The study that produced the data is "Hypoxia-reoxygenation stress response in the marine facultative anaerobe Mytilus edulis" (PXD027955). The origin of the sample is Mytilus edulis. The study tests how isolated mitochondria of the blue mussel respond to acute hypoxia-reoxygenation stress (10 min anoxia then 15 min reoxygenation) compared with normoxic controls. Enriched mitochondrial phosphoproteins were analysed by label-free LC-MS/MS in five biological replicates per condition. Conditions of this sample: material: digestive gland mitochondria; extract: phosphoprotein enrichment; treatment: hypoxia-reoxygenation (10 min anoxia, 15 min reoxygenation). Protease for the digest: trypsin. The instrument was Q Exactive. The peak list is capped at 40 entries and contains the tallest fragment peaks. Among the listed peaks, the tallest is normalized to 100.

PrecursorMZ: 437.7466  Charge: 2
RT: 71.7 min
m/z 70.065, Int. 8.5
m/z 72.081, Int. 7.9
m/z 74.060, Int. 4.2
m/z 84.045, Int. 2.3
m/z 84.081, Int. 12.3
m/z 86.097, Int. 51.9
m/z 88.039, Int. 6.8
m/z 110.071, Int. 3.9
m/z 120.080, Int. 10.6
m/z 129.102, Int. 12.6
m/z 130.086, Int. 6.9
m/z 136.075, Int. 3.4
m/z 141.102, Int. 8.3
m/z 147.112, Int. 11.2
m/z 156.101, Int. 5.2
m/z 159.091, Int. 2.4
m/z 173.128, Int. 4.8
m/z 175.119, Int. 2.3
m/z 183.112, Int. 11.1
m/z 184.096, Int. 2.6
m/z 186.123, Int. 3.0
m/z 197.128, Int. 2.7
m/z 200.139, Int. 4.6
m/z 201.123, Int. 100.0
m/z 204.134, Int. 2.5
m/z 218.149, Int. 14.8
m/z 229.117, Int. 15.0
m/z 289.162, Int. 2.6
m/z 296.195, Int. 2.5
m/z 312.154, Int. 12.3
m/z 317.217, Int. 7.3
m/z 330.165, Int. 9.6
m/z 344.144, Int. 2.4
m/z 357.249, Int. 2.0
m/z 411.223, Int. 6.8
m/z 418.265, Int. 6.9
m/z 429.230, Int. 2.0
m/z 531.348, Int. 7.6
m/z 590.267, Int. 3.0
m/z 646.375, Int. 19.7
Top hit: DLDLTVAK (confident)
Chemical formula: C38H67N9O14
Bond coverage: 6 of 7
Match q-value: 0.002
Taxon: Mytilus edulis
Peak annotations: 201.123 a2, 86.097 imm L/I, 646.375 y6, 229.117 b2, 218.149 y2, 129.102 y1-H2O, 312.154 int. DLT-H2O, 84.081 imm K-NH3, 147.112 y1, 330.165 int. DLT, 72.081 imm V, 531.348 y5, 317.217 y3, 418.265 y4, 130.086 y1-NH3, 88.039 a1, 200.139 y2-H2O, 74.060 imm T, 344.144 b3, 429.230 p-NH3^2